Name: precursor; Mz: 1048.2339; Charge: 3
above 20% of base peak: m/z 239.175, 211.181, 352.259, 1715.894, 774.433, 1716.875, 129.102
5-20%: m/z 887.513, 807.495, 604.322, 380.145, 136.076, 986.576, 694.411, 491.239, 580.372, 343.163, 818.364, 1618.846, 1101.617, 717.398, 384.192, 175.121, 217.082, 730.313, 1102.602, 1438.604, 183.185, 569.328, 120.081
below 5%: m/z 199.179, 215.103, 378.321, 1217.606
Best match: (+26)-VLLLDNLSEYIKPGMSIEDVLGIIANMR (90%)
Monoisotopic mass: 3141.6818 Da; Share of listed intensity explained: 81%; Bond coverage: 15 of 27; Source protein: Pole-localizer protein TmaR (tmaR, B4ETB9); Protein positions: 43-70; Measured neutral mass: 3141.680 Da
Identified fragments: 175.121 (y1 +R) | 491.239 (y4 +ANM) | 604.322 (y5 +I) | 717.398 (y6 +I) | 774.433 (y7 +G) | 887.513 (y8 +L) | 986.576 (y9 +V) | 1101.617 (y10 +D) | 1618.846 (y15) | 1715.894 (y16 +P) | 239.175 (b2 +(+26)-VL) | 352.259 (b3 +L) | 580.372 (b5 +LD) | 694.411 (b6 +N) | 807.495 (b7 +L) | 211.181 (a2) | 215.103 (DV internal) | 217.082 (SE internal) | 343.163 (LDN internal) | 380.145 (SEY internal) | 136.076 (imm. Y)

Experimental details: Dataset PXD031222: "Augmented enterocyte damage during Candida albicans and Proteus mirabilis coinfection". Organisms in this study: Candida albicans and Proteus mirabilis HI4320. Experimental condition: strain: HI4320; medium: KBM cell culture medium; treatment: none (unconditioned medium); time: 5 h. Protein digestion was performed with trypsin. Instrument used: Q Exactive HF.